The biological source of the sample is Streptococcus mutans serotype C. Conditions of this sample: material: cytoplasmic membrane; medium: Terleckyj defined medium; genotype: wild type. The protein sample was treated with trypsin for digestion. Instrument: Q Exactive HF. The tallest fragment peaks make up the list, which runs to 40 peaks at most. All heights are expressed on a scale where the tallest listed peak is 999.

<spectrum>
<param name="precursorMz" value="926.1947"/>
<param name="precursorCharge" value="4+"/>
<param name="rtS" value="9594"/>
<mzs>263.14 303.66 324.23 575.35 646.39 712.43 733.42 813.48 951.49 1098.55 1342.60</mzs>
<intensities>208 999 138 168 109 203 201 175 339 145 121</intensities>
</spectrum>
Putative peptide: WAGM[+15.9949]C[+57.0215]GEM[+15.9949]AGDQTAVPLLVGIGLDEFSMSATSVLR
Estimated confidence: about even
Observed mass: 3700.750 Da
Ions assigned:
- y5, 575.35
- y6, 646.39
- y7, 733.42
- y9, 951.49
- y10, 1098.55
- y12, 1342.60
- internal-PLL, 324.23